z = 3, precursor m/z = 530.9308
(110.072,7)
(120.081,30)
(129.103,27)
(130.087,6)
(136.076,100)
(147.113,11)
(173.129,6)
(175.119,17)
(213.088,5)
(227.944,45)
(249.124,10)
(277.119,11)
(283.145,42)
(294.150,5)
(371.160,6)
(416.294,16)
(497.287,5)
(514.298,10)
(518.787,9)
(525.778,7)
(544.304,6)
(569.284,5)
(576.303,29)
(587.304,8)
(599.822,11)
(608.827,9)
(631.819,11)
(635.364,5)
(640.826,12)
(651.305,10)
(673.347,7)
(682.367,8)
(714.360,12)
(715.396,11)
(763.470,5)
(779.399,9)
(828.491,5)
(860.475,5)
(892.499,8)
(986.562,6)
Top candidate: YFETSALKEEVM(+15.99)K, 99%
Mods: oxidation on M12
Calculated mass: 1589.7647 Da
Intensity explained: 66%
Bonds covered: 8 of 12
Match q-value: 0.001
Observed mass: 1589.771 Da
What each peak is:
m/z 136.076: imm Y
m/z 283.145: a2
m/z 120.081: imm F
m/z 576.303: y10 2+
m/z 129.103: y1-H2O
m/z 640.826: y11 2+
m/z 714.360: y12 2+
m/z 631.819: y11-H2O 2+
m/z 147.113: y1
m/z 715.396: y6-CH4SO
m/z 277.119: y2-NH3
m/z 651.305: y5
m/z 779.399: y6
m/z 608.827: y11-CH4SO 2+
m/z 587.304: y5-CH4SO
m/z 525.778: y9 2+
m/z 130.087: y1-NH3
m/z 986.562: y9-CH4SO
m/z 544.304: y10-CH4SO 2+
m/z 294.150: y2
m/z 828.491: y7-CH4SO

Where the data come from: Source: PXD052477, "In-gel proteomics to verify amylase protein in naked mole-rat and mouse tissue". Organisms in this study: Mus musculus and Heterocephalus glaber. Experimental condition: extract: in-gel tryptic digest. The digestion used trypsin. The fragmentation method was HCD, and the measurements were made on Orbitrap Exploris 480.